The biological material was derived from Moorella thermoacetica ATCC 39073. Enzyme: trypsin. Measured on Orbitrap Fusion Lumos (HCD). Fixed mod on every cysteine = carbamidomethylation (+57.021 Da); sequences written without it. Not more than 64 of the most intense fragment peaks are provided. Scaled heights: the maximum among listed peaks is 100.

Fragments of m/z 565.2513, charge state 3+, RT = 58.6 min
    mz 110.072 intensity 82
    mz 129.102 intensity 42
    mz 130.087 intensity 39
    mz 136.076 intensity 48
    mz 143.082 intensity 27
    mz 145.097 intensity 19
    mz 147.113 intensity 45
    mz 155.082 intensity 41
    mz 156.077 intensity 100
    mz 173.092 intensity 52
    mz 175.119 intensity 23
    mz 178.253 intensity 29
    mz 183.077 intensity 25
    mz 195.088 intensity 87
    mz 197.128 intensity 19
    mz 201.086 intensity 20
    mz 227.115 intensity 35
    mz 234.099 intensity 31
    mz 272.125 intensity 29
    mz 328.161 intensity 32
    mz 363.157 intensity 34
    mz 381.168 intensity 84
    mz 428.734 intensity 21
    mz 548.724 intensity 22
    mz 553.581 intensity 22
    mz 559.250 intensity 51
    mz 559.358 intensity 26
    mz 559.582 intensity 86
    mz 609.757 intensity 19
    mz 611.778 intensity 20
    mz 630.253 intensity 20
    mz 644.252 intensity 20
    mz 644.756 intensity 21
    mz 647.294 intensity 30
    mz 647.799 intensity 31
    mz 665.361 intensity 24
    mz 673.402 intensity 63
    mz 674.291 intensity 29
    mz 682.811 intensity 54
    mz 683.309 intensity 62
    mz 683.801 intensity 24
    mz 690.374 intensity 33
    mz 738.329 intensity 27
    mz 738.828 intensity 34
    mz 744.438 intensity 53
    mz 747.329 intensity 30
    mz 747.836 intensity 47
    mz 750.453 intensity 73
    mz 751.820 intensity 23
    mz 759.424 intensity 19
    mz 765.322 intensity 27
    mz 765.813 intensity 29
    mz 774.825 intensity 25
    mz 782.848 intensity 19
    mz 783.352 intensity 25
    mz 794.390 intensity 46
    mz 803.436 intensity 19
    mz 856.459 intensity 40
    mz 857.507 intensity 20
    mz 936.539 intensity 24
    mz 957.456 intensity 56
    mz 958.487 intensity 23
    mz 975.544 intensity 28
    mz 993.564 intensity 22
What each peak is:
- y1-H2O+, 129.102
- y1-NH3+, 130.087
- Imm-Y, 136.076
- y1+, 147.113
- a2+, 173.092
- b2-H2O+, 183.077
- b2+, 201.086
- AEA internal, 272.125
- precursor-H2O+++, 559.250
- precursor-NH3+++, 559.582
- y10++, 611.778
- y11++, 647.294
- y11++ 13C, 647.799
- y12-NH3++, 674.291
- y12++, 682.811
- y12++ 13C, 683.309
- y13-H2O++, 738.329
- y13-NH3++, 738.828
- y13++, 747.329
- y13++ 13C, 747.836
- y14++, 782.848
- y14++ 13C, 783.352
Potential peptides: {"EAEAAFGNSQVYLEK + a calcium ion in place of two protons (+37.947 Da) (site open)": "40%"}
Precursor neutral mass: 1692.732 Da